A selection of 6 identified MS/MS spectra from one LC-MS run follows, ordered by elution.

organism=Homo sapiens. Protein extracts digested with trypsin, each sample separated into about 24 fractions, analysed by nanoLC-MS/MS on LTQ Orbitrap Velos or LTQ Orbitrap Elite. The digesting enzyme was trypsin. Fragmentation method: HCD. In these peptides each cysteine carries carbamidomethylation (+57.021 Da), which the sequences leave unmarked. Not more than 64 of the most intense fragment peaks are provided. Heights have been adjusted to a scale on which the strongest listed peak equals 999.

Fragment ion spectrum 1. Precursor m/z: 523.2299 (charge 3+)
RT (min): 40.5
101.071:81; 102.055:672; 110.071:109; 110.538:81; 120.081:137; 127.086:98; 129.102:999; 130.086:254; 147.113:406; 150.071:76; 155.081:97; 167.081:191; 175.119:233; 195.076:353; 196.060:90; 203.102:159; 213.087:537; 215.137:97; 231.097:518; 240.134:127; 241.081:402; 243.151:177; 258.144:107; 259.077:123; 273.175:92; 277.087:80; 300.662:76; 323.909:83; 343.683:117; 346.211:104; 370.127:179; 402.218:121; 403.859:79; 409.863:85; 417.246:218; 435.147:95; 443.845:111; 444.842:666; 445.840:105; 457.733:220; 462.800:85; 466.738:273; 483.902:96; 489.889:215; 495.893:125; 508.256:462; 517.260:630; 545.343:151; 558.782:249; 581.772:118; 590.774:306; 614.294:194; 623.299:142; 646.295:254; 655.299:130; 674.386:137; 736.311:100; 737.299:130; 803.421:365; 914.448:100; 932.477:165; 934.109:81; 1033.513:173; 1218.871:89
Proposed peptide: EEEM[Oxidation]TEEEKAAQK (confidence 99%)
Ion assignments: 147.113 y1 | 346.211 y3 | 417.246 y4 | 545.343 y5 | 273.175 y5^2 | 674.386 y6 | 803.421 y7 | 402.218 y7^2 | 932.477 y8 | 466.738 y8^2 | 1033.513 y9 | 517.260 y9^2 | 590.774 y10^2 | 655.299 y11^2 | 129.102 y1-18 | 130.086 y1-17 | 258.144 y2-17 | 914.448 y8-18 | 457.733 y8-18^2 | 508.256 y9-18^2 | 558.782 y10-64^2 | 581.772 y10-18^2 | 623.299 y11-64^2 | 646.295 y11-18^2 | 241.081 b2-18 | 370.127 b3-18 | 102.055 a1 | 231.097 a2 | 259.077 internal-EM[Oxidation]-18 | 277.087 internal-EM[Oxidation] | 101.071 immonium Q

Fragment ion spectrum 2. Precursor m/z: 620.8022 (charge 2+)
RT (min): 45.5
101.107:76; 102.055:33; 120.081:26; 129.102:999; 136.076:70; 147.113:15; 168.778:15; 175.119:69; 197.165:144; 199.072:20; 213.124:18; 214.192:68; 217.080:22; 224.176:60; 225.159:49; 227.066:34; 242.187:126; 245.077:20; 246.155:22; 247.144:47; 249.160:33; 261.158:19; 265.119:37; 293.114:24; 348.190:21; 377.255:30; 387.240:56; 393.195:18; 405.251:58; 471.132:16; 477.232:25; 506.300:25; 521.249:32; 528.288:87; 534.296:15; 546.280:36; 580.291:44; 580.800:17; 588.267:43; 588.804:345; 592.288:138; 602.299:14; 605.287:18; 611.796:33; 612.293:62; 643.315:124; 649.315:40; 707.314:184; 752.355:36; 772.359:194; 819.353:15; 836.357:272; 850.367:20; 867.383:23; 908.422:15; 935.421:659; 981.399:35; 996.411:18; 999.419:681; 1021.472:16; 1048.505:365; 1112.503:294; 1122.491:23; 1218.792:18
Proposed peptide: KLYEDAQM[Oxidation]AR (confidence 99%)
Ion assignments: 175.119 y1 | 246.155 y2 | 393.195 y3 | 521.249 y4 | 592.288 y5 | 707.314 y6 | 836.357 y7 | 999.419 y8 | 1112.503 y9 | 242.187 b2 | 405.251 b3 | 534.296 b4 | 649.315 b5 | 528.288 y5-64 | 643.315 y6-64 | 772.359 y7-64 | 935.421 y8-64 | 1048.505 y9-64 | 224.176 b2-18 | 225.159 b2-17 | 387.240 b3-18 | 101.107 a1 | 214.192 a2 | 377.255 a3 | 506.300 a4 | 588.804 prec-64^2 | 611.796 prec-18^2 | 612.293 prec-17^2 | 217.080 internal-ED-28 | 227.066 internal-ED-18 | 245.077 internal-ED | 265.119 internal-YE-28 | 293.114 internal-YE | 102.055 immonium E | 136.076 immonium Y

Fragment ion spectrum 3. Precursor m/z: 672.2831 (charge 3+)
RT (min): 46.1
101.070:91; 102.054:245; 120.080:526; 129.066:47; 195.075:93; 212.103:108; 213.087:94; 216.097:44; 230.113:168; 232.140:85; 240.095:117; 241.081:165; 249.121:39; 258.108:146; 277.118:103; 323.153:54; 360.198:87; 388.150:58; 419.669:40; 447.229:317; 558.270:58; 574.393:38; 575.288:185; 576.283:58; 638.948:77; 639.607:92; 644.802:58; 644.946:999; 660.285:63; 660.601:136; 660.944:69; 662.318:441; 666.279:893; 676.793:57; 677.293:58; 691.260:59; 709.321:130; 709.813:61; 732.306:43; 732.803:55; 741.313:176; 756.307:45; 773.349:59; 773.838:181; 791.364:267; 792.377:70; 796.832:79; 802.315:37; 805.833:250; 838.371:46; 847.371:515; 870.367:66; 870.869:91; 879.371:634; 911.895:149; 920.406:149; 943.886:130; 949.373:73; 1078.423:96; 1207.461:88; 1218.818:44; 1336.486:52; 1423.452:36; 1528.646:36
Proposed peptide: QEFEERM[Oxidation]EEESQSQGR (confidence 99%)
Ion assignments: 232.140 y2 | 360.198 y3 | 447.229 y4 | 575.288 y5 | 662.318 y6 | 791.364 y7 | 920.406 y8 | 676.793 y11^2 | 741.313 y12^2 | 805.833 y13^2 | 879.371 y14^2 | 943.886 y15^2 | 258.108 b2 | 323.153 y6-17^2 | 773.349 y7-18 | 709.321 y12-64^2 | 732.306 y12-18^2 | 732.803 y12-17^2 | 773.838 y13-64^2 | 796.832 y13-18^2 | 847.371 y14-64^2 | 870.367 y14-18^2 | 911.895 y15-64^2 | 240.095 b2-18 | 241.081 b2-17 | 388.150 b3-17 | 949.373 b7-17 | 1078.423 b8-17 | 1207.461 b9-17 | 1336.486 b10-17 | 101.070 a1 | 230.113 a2 | 666.279 prec-18^3 | 216.097 internal-SQ | 249.121 internal-EF-28 | 277.118 internal-EF | 102.054 immonium E | 120.080 immonium F | 677.293 y11^2 iso1 | 870.869 y14-18^2 iso1

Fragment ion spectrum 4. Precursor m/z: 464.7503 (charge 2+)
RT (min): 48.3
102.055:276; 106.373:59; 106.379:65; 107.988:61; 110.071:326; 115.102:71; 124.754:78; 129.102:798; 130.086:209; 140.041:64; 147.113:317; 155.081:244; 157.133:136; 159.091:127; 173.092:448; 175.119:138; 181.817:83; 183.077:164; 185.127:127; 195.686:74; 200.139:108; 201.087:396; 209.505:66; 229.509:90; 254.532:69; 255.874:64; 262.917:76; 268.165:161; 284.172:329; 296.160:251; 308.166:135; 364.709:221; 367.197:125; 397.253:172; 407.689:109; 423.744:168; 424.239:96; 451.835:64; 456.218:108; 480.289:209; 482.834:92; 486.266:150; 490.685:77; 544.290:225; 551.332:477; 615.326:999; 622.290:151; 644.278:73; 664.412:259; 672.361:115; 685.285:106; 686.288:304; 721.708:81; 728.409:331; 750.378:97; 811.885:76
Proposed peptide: EAIAM[Oxidation]LHK (confidence 99%)
Ion assignments: 147.113 y1 | 284.172 y2 | 397.253 y3 | 544.290 y4 | 615.326 y5 | 308.166 y5^2 | 728.409 y6 | 364.709 y6^2 | 201.087 b2 | 129.102 y1-18 | 130.086 y1-17 | 480.289 y4-64 | 551.332 y5-64 | 664.412 y6-64 | 183.077 b2-18 | 296.160 b3-18 | 367.197 b4-18 | 102.055 a1 | 173.092 a2 | 157.133 internal-AI-28 | 185.127 internal-AI | 110.071 immonium H

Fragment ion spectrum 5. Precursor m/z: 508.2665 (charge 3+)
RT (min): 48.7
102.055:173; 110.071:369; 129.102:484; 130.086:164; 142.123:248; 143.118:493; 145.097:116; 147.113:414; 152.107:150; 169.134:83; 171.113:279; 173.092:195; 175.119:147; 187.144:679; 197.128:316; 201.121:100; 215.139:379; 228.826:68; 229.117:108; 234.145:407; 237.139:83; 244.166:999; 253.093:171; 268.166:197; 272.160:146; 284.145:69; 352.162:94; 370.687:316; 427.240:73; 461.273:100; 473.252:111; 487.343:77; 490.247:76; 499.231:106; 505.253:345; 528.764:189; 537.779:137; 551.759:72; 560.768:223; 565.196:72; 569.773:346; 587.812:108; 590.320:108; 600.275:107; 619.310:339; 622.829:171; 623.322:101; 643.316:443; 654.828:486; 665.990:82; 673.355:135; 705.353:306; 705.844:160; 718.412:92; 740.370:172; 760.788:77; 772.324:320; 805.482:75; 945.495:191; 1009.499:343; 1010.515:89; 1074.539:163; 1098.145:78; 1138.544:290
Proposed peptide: LTAVEGSM[Oxidation]KENISK (confidence 90%)
Ion assignments: 147.113 y1 | 234.145 y2 | 461.273 y4 | 590.320 y5 | 718.412 y6 | 1009.499 y9 | 505.253 y9^2 | 1138.544 y10 | 569.773 y10^2 | 619.310 y11^2 | 654.828 y12^2 | 705.353 y13^2 | 215.139 b2 | 129.102 y1-18 | 130.086 y1-17 | 473.252 y9-64^2 | 1074.539 y10-64 | 537.779 y10-64^2 | 560.768 y10-18^2 | 622.829 y12-64^2 | 673.355 y13-64^2 | 197.128 b2-18 | 268.166 b3-18 | 187.144 a2 | 143.118 internal-AV-28 | 145.097 internal-TA-28 | 171.113 internal-AV | 173.092 internal-TA | 229.117 internal-VE | 272.160 internal-TAV | 102.055 immonium E

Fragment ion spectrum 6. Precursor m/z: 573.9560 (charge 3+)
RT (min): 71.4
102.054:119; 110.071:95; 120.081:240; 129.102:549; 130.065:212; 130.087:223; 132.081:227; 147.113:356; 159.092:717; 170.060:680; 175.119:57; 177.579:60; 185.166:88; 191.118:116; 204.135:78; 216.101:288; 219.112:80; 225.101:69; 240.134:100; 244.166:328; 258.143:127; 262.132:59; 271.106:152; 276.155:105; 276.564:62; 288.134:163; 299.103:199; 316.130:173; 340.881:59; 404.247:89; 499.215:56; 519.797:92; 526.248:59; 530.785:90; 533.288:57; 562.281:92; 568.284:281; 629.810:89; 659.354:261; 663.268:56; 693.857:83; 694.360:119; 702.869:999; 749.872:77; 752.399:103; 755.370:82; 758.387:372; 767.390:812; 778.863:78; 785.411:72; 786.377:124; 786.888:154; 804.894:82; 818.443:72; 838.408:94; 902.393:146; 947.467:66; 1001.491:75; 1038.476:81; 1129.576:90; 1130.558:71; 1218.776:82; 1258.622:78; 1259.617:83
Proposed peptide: WESGSLLEREEKEK (confidence 99%)
Ion assignments: 147.113 y1 | 276.155 y2 | 404.247 y3 | 533.288 y4 | 818.443 y6 | 947.467 y7 | 530.785 y8^2 | 659.354 y11^2 | 702.869 y12^2 | 767.390 y13^2 | 316.130 b2 | 129.102 y1-18 | 130.087 y1-17 | 258.143 y2-18 | 693.857 y12-18^2 | 694.360 y12-17^2 | 758.387 y13-18^2 | 755.370 b7-18 | 778.863 b13-17^2 | 288.134 a2 | 568.284 prec-17^3 | 102.054 immonium E | 159.092 immonium W